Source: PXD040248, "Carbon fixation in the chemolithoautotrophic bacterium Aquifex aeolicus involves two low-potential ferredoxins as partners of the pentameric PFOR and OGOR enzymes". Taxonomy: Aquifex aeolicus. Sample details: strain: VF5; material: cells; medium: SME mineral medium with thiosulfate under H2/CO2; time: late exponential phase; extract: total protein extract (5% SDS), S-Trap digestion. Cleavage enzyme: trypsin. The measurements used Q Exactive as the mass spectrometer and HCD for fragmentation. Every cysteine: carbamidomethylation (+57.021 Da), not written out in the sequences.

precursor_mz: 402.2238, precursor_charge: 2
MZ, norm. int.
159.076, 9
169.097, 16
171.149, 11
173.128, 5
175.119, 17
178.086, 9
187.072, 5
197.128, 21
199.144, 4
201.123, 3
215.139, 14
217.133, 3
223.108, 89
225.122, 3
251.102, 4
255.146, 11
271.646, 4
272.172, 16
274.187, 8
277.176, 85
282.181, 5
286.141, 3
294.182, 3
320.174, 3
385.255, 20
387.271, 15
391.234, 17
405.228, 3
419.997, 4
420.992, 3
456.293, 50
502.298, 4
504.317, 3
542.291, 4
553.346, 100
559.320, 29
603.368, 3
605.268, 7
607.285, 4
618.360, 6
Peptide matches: {"SYPAIPR": "high, 99%"}
Formula: C37H58N10O10; Bonds covered: 5 of 6; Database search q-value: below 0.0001; Protein match: NADH-quinone oxidoreductase subunit F (nuoF, O66841); Position in protein: 3-9; Observed mass: 802.433 Da
Matched peaks:
ion	m/z
y5	553.346
a2	223.108
y5 2+	277.176
y4	456.293
y3	385.255
y1	175.119
internal-PA	169.097
y2	272.172
y2-NH3	255.146
internal-PAI	282.181
b2	251.102